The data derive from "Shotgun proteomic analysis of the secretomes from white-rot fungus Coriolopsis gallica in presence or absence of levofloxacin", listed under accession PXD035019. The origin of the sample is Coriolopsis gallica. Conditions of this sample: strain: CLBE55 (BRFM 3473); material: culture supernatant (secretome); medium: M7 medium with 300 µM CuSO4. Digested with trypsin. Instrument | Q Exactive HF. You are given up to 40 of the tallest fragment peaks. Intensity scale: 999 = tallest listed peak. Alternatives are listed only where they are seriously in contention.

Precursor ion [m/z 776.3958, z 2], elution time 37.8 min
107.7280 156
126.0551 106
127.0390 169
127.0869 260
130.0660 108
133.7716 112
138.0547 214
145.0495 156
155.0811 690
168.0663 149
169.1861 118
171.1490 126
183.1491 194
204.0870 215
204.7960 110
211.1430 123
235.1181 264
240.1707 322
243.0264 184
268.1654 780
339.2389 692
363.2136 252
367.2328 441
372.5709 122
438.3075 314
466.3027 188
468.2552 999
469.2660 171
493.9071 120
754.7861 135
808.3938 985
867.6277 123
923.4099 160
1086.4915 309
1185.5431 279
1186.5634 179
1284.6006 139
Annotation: 468.2552 [y4]; 808.3938 [y7]; 923.4099 [y8]; 1086.4915 [y9]; 1185.5431 [y10]; 1284.6006 [y11]; 155.0811 [b2]; 268.1654 [b3]; 367.2328 [b4]; 466.3027 [b5]; 127.0869 [a2]; 240.1707 [a3]; 339.2389 [a4]; 438.3075 [a5]; 183.1491 [internal-PI-CO]; 211.1430 [internal-PI]; 235.1181 [internal-PH]; 363.2136 [internal-PHK]; 469.2660 [y4 isotope]; 1186.5634 [y10 isotope]
Peptide: GPIVVYDPQDPHKS, probability 0.99
Backbone bonds with an ion: 7 of 13
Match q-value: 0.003
Measured neutral mass: 1550.777 Da
Termini: one end was not made by the enzyme